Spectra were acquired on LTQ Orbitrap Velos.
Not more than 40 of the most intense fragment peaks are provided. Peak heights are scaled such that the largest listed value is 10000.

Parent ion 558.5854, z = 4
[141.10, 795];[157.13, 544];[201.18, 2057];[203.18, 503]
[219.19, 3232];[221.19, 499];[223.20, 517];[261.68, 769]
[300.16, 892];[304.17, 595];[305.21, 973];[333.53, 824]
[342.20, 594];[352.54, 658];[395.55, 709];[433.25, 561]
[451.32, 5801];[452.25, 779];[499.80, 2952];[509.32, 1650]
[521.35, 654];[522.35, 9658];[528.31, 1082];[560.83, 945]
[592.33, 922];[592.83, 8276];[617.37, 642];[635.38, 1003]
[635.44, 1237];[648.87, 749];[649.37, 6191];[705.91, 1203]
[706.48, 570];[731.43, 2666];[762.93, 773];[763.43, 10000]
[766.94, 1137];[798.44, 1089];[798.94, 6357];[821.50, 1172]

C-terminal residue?
Lysine [K].

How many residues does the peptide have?
Residue count: 12.

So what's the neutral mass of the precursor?
The calculation (m/z − 1.00728) × 4 returns 2230.312 Da.

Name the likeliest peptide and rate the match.
[+304.2054]-M[+15.9949]K[+304.2054]NLADLVPSSK[+304.2054] [99%]

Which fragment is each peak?
300.16: int(LAD)
305.21: whole tag
451.32: y1
452.25: b1
499.80: b3²⁺
560.83: y8²⁺
617.37: y9²⁺
649.37: b6²⁺
705.91: b7²⁺
821.50: y5

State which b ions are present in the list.
b1, b3, b6 and b7.

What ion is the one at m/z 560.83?
m/z 560.83 represents y8²⁺, namely the last 8 residues (ADLVPSSK), charge 2+.

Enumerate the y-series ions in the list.
y1, y5, y8 and y9.

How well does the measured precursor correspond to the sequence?
A theoretical m/z of 558.5854 puts the error at +0.1 ppm.